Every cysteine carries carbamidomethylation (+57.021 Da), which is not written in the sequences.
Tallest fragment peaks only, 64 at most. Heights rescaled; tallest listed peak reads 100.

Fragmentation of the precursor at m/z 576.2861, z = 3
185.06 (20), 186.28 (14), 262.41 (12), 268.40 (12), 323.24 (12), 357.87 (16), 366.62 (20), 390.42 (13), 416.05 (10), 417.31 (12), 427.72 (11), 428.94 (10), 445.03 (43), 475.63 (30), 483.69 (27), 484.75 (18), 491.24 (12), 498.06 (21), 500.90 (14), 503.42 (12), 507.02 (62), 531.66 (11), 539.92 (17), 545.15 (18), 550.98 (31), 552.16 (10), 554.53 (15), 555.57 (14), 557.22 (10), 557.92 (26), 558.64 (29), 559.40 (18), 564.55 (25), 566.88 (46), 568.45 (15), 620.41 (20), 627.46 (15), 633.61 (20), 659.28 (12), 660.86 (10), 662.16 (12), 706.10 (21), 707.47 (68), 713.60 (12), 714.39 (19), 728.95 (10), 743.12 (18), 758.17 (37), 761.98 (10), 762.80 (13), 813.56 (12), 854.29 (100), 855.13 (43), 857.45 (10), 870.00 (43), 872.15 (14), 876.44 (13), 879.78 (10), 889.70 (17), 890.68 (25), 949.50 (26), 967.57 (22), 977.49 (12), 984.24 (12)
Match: ALVNNM(ox)VVGVSEGFM(ox)K (0.90)
Chemical formula: C74H123N19O24S2 | Calculated mass: 1725.8430 Da | Error: -3.8 ppm | Explained intensity: 17% | Organism: Trichococcus patagoniensis | Measured neutral mass: 1725.836 Da | Order not fixed by the main ion series: A1-L2, V3-M6, G9-V10, G13-K16
Peak annotations:
185.06 20 b2+
186.28 14 ?
262.41 12 ?
268.40 12 ?
323.24 12 ?
357.87 16 ?
366.62 20 ?
390.42 13 ?
416.05 10 ?
417.31 12 ?
427.72 11 ?
428.94 10 ?
445.03 43 ?
475.63 30 ?
483.69 27 ?
484.75 18 ?
491.24 12 ?
498.06 21 y4+
500.90 14 ?
503.42 12 ?
507.02 62 b10++
531.66 11 ?
539.92 17 ?
545.15 18 ?
550.98 31 b11++
552.16 10 ?
554.53 15 ?
555.57 14 ?
557.22 10 ?
557.92 26 ?
558.64 29 ?
559.40 18 ?
564.55 25 ?
566.88 46 ?
568.45 15 ?
620.41 20 ?
627.46 15 ?
633.61 20 ?
659.28 12 b6+
660.86 10 ?
662.16 12 ?
706.10 21 ?
707.47 68 ?
713.60 12 ?
714.39 19 ?
728.95 10 ?
743.12 18 ?
758.17 37 b7+
761.98 10 ?
762.80 13 ?
813.56 12 ?
854.29 100 ?
855.13 43 ?
857.45 10 b8+
870.00 43 y8+
872.15 14 ?
876.44 13 ?
879.78 10 ?
889.70 17 ?
890.68 25 ?
949.50 26 ?
967.57 22 ?
977.49 12 ?
984.24 12 ?

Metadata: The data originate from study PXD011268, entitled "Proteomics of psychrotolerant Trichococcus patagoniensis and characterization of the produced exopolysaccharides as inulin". Sample: Trichococcus patagoniensis. Conditions of this sample: strain: DSM 18806T; material: cells; treatment: growth at 30 °C; extract: French press lysate, in-gel tryptic digest; fraction: gel slice d. Protein digestion was performed with trypsin. The instrument was LTQ Orbitrap, and the fragmentation method was CID. Fragment tolerance: 0.5 m/z.